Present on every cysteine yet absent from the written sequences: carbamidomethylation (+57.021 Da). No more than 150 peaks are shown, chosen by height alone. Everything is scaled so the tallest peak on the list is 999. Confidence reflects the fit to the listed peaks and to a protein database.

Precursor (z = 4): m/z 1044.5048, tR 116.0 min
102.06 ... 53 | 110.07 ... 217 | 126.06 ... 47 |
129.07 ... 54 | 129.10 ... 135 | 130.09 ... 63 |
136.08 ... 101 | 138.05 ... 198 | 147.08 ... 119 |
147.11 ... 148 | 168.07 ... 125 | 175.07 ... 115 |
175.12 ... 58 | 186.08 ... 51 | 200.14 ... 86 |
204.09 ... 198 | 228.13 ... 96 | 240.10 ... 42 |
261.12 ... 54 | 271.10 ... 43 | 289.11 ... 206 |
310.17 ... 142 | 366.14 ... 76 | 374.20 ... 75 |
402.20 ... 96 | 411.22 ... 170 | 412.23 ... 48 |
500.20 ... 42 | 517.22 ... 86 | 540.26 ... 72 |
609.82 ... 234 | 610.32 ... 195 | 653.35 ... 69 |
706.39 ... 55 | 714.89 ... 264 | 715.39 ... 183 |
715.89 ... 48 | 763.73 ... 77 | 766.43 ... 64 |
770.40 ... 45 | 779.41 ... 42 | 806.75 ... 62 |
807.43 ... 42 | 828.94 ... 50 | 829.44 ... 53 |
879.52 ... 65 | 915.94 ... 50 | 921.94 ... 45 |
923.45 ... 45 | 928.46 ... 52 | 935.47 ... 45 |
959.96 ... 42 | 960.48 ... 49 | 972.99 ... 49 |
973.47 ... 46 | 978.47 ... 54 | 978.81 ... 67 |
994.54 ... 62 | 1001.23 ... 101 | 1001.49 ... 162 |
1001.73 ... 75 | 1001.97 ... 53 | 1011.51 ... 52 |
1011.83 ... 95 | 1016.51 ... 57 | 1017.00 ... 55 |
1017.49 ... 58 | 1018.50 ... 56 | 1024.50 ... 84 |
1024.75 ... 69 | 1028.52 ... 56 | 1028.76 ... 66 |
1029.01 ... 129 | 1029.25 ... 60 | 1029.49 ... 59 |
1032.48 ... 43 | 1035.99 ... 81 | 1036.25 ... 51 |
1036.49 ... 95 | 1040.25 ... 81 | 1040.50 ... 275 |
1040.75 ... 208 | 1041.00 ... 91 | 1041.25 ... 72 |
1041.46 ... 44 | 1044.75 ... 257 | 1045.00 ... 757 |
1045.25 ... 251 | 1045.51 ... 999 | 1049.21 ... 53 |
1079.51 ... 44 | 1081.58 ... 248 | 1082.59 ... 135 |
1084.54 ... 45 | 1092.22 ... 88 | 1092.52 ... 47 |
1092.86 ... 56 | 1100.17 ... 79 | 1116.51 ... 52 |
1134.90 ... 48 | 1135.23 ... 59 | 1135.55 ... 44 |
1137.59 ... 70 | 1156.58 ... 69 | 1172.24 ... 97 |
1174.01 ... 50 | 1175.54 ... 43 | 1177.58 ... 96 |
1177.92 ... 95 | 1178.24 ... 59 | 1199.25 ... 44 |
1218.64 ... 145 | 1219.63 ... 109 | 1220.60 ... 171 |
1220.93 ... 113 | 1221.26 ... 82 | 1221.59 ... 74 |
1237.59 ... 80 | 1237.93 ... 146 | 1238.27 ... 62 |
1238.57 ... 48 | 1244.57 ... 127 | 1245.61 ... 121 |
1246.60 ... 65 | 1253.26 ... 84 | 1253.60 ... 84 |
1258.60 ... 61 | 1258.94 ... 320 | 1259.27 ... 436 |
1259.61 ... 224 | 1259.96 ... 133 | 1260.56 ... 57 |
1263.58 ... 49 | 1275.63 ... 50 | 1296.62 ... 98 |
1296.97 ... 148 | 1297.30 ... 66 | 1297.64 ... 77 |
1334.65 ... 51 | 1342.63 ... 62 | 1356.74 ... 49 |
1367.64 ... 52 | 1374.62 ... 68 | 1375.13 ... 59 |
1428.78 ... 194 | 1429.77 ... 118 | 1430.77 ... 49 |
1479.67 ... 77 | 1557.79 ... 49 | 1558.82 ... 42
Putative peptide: SSNLDEQQELVERDDEKQLM(ox)DVEPIHSDILLETYK - very strong
Modified residues: oxidation on M20
Chemical formula: C177H284N46O68S
Mass error: +0.0 ppm
Share of listed intensity explained: 32%
Cleavages seen: 18 of 34
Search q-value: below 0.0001
Neutral mass: 4173.990 Da
Order not shown by the fragments: E6-Q18, L19-D21, P24-I25
Peak labels:
y1: 147.11
y2: 310.17
y3: 411.22
y4: 540.26
y5: 653.35
y6: 766.43
y7: 879.52
y8: 994.54
y9: 1081.58
y10: 1218.64
y10++: 609.82
y12: 1428.78
y12++: 714.89
y13++: 779.41
y14++: 828.94
y17++: 1016.51
y31+++: 1258.60
b2: 175.07
b3: 289.11
b4: 402.20
b5: 517.22
y1-H2O: 129.10
y1-NH3: 130.09
y13-H2O++: 770.40
b3-H2O: 271.10
b5-NH3: 500.20
a2: 147.08
a3: 261.12
a4: 374.20
prec-NH3++++: 1040.25
Imm-E: 102.06
Imm-H: 110.07
Imm-Y: 136.08
y3 isotope: 412.23
y10++ isotope: 610.32
y12++ isotope: 715.39
y12++ 2nd isotope: 715.89
y14++ isotope: 829.44
prec-NH3++++ isotope: 1040.50
prec-NH3++++ 2nd isotope: 1040.75
prec-NH3++++ 3rd isotope: 1041.00
y9 isotope: 1082.59
y12 isotope: 1429.77
y12 2nd isotope: 1430.77

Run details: Sample: Mus musculus. Conditions of this sample: genotype: wild type; material: spleen; extract: integral membrane fraction (carbonate-extracted); time: adult. Enzymatic digestion was performed using trypsin.